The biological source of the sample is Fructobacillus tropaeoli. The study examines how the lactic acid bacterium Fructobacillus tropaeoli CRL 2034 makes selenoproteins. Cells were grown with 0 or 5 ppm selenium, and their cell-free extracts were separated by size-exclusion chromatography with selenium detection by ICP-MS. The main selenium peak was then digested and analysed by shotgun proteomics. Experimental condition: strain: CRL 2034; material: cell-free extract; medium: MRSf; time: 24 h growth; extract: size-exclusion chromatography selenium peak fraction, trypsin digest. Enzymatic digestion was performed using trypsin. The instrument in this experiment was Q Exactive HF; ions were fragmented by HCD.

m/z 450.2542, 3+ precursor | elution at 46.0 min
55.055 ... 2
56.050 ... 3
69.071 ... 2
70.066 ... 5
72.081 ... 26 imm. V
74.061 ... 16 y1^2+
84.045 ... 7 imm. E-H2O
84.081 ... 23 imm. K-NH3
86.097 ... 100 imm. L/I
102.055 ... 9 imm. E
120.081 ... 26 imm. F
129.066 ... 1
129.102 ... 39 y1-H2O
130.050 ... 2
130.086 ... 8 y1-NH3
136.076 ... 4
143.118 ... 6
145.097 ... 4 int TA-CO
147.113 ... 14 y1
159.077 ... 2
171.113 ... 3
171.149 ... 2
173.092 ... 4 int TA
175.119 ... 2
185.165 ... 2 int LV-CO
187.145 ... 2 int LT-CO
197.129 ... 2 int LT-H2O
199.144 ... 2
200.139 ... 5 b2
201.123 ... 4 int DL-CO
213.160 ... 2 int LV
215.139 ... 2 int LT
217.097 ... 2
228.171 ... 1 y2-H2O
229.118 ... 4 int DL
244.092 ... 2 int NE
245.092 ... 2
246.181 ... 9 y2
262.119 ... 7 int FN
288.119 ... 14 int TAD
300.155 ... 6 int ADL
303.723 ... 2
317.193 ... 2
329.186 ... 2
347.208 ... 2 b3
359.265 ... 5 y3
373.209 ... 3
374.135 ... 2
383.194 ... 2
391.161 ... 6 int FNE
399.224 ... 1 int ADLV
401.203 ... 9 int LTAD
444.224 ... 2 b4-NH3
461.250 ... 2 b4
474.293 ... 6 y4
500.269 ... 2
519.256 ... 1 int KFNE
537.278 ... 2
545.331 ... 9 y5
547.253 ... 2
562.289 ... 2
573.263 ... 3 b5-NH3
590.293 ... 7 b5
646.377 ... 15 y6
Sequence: AKFNELTADLVK
Match confidence: secure
Matched intensity: 87%; Backbone bonds with an ion: 10 of 11; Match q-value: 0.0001; Taxon: Fructobacillus tropaeoli; Precursor neutral mass: 1347.741 Da; Residues whose order the peaks leave open: A1-K2